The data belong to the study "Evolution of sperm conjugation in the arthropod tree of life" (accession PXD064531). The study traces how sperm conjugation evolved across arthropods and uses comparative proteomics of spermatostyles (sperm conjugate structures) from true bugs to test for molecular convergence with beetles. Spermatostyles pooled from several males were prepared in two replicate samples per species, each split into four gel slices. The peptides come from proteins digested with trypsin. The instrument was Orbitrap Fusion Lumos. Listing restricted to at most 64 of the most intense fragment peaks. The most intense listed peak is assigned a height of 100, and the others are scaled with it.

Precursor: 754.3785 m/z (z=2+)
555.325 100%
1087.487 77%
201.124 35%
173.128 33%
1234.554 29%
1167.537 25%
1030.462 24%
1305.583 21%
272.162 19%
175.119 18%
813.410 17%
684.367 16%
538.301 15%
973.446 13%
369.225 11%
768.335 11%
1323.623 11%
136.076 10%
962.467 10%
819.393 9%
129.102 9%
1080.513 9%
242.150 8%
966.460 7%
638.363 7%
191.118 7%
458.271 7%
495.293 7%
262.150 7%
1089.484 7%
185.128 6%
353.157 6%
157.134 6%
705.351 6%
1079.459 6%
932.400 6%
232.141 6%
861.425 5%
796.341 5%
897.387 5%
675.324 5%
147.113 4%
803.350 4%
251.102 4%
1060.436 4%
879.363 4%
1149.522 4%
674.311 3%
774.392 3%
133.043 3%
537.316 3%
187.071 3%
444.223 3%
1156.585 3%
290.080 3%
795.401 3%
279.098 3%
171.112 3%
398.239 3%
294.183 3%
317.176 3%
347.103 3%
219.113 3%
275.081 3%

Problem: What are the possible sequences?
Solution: AIGVSNFNSSQIDR (99%)

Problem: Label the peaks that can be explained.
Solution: y10 at 1167.537 | y1 at 175.119 | y12 at 1323.623 | y7 at 819.393 | y9 at 1080.513 | b3 at 242.150 | y8 at 966.460 | b2 at 185.128 | a2 at 157.134 | y6 at 705.351 | y10-18 at 1149.522